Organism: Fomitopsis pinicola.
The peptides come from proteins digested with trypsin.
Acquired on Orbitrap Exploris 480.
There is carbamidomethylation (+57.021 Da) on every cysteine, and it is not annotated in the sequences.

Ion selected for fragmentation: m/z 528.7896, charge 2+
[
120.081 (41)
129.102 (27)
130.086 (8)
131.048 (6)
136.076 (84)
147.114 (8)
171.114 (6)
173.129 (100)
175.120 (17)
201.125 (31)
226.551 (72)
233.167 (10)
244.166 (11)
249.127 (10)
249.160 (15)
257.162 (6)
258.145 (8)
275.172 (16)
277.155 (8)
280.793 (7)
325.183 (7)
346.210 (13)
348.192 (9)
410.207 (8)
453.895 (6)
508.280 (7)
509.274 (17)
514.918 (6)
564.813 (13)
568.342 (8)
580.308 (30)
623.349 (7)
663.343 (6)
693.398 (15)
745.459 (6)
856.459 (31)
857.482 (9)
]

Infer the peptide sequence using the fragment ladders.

The precursor has m/z 528.7896 and charge 2+, which gives a neutral mass of 1055.565 Da.

y series | from C-terminus | start H2O + H+ (19.018):
y1 147.114: +128.096 = K
y2 275.172: +128.058 = Q
y3 346.210: +71.038 = A
y4 509.274: +163.064 = Y
y5 580.308: +71.034 = A
y6 693.398: +113.090 = L/I
y7 856.459: +163.061 = Y
What is left from the last y ion to MH+: 200.11 = possibly L/I + S, or T + V (order not shown)

Combined: {200.11}YLAYAQK. These steps give only the mass of each gap. L = Leu or Ile.

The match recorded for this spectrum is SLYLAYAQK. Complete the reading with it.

SL accounts for the 200.11 gap (calc. 200.116).
Its calculated mass is 1055.565 Da, and the precursor gives 1055.565.

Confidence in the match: 99%
Assignments: 129.102 y1-H2O, 130.086 y1-NH3, 136.076 Y immonium, 147.114 y1, 173.129 a2, 201.125 b2, 249.160 int. LY-CO, 257.162 y2-H2O, 258.145 y2-NH3, 275.172 y2, 277.155 int. LY, 346.210 y3, 348.192 int. YLA, 509.274 y4, 580.308 y5, 693.398 y6, 856.459 y7